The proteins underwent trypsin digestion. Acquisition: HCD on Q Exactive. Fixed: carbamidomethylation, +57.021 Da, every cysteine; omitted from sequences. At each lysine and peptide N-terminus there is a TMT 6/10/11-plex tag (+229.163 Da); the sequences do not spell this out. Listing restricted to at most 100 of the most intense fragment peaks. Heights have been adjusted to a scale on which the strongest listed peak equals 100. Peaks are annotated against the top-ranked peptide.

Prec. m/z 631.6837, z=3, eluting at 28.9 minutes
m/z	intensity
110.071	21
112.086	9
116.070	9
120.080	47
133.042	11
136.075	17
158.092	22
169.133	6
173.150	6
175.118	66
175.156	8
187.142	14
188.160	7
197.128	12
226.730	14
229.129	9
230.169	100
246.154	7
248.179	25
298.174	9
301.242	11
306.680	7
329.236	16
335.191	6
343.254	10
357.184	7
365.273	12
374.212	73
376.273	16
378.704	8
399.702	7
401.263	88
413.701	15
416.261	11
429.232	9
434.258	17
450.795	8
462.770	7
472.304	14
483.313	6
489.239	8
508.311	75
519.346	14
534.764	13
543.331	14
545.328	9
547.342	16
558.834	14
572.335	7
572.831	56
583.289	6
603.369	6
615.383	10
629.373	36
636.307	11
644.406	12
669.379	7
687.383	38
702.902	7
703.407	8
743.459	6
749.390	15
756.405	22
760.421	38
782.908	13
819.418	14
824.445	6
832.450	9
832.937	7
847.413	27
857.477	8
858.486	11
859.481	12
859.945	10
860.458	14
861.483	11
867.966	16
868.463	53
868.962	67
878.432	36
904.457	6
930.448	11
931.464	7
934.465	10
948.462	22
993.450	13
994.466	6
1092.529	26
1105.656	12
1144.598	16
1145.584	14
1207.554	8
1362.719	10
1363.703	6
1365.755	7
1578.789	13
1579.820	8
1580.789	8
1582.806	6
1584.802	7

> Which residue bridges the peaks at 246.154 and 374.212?
A residue mass of 128.059, that of glutamine (Q), matches the observed gap of 128.058.

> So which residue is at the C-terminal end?
Arginine [R].

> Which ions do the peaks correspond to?
175.118: y(1)
246.154: y(2)
374.212: y(3)
489.239: y(4)
636.307: y(5)
749.390: y(6)
878.432: y(7)
993.450: y(8)
1092.529: y(9)
1207.554: y(10)
782.908: y(11)(2+)
329.236: b(1)
401.263: b(3)(2+)
450.795: b(4)(2+)
508.311: b(5)(2+)
572.831: b(6)(2+)
629.373: b(7)(2+)
702.902: b(8)(2+)
760.421: b(9)(2+)
824.445: b(10)(2+)
158.092: y(1)-NH3
229.129: y(2)-NH3
357.184: y(3)-NH3
301.242: a(1)
687.383: int(KDVD)
112.086: imm(R-NH3)
120.080: imm(F)
230.169: cleaved tag
703.407: b(8)(2+) M+1
994.466: y(8) M+1

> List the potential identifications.
  VKDVDELFDQAR - confident

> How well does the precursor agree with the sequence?
The calculated m/z comes out at 631.6876, for an error of -6.1 ppm.